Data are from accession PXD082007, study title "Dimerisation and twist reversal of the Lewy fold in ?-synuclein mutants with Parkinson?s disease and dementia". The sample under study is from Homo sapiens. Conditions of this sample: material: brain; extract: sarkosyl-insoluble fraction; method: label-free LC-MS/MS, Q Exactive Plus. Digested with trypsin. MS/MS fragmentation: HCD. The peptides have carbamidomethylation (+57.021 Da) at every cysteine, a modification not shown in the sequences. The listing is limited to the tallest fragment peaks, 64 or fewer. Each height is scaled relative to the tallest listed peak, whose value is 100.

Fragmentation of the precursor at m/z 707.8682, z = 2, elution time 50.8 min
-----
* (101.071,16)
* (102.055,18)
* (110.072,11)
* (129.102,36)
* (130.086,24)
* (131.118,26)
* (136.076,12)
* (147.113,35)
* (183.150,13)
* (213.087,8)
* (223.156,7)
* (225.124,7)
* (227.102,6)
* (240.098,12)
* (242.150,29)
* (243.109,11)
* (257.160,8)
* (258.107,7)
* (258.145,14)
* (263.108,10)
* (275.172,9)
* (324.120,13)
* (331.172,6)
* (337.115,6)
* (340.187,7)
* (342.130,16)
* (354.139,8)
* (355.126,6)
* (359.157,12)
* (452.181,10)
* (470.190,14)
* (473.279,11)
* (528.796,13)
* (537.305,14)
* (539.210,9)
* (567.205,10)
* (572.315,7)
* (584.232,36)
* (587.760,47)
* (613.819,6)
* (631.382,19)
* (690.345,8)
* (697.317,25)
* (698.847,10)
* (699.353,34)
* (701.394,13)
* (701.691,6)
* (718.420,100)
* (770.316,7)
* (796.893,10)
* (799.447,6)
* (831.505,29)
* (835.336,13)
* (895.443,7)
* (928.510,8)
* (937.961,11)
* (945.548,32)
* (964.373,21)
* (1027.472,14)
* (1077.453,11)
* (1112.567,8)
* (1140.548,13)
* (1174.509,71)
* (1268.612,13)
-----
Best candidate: (pyro)-QTEQNISSRIQK, firm, 99%
Mods: cyclisation to pyroglutamate on the N-terminus; Monoisotopic mass: 1413.7212 Da; Stretches of unproven order: Q1-T2, S8-R9
Peak annotations: 147.113 [y(1)], 275.172 [y(2)], 631.382 [y(5)], 718.420 [y(6)], 831.505 [y(7)], 945.548 [y(8)], 473.279 [y(8)^2+], 537.305 [y(9)^2+], 213.087 [b(2)], 342.130 [b(3)], 470.190 [b(4)], 584.232 [b(5)], 697.317 [b(6)], 1027.472 [b(9)], 1268.612 [b(11)], 129.102 [y(1)-18], 130.086 [y(1)-17], 257.160 [y(2)-18], 258.145 [y(2)-17], 701.394 [y(6)-17], 928.510 [y(8)-17], 528.796 [y(9)-17^2+], 324.120 [b(3)-18], 452.181 [b(4)-18], 567.205 [b(5)-17], 699.353 [prec-17^2+], 240.098 [int EQ-18], 242.150 [int IQ], 243.109 [int QN], 258.107 [int EQ], 331.172 [int SSR], 359.157 [int TEQ], 101.071 [immonium Q], 102.055 [immonium E]